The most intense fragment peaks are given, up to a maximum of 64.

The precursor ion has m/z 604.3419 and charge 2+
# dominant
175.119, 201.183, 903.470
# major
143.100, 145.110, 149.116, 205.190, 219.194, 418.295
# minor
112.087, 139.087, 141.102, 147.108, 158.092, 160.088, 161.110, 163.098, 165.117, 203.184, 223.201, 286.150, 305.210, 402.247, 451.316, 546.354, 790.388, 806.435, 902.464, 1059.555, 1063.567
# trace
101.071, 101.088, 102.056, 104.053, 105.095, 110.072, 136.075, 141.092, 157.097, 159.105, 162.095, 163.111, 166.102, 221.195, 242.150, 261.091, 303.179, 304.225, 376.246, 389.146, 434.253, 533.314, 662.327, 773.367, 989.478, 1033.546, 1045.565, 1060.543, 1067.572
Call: [iTRAQ8plex]-LQMEVQR, 95%
Modified residues: an iTRAQ 8-plex tag on the N-terminus; Chemical formula: C44[13C]7H90N15[15N]O15S; Calculated monoisotopic mass: 1206.6697 Da; Precursor error: -0.4 ppm; Intensity explained: 30%; Cleavages seen: 5 of 6; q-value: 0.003; Protein: VAMP associated protein B and C (A0A3Q1FBT7); Location: 177-183; Neutral mass: 1206.669 Da; Residues whose order the peaks leave open: M3-E4
Fragment annotation: 175.119 y(1) | 303.179 y(2) | 402.247 y(3) | 662.327 y(5) | 790.388 y(6) | 418.295 b(1) | 546.354 b(2) | 806.435 b(4) | 158.092 y(1)-NH3 | 286.150 y(2)-NH3 | 773.367 y(6)-NH3 | 389.146 internal QME | 101.071 immonium Q | 102.056 immonium E | 104.053 immonium M | 112.087 immonium R-NH3 | 305.210 whole tag

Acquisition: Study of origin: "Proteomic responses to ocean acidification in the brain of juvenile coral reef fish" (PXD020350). Sample species: Acanthochromis polyacanthus. Recorded for this sample: material: whole brain; time: juvenile, 5 weeks old; extract: protein, tryptic peptides, SCX fractionated; mixed channels: control and elevated CO2 (short-term, long-term, inter-generational) for sensitive and tolerant parental phenotypes. Digest: trypsin. Spectrometer: Q Exactive HF.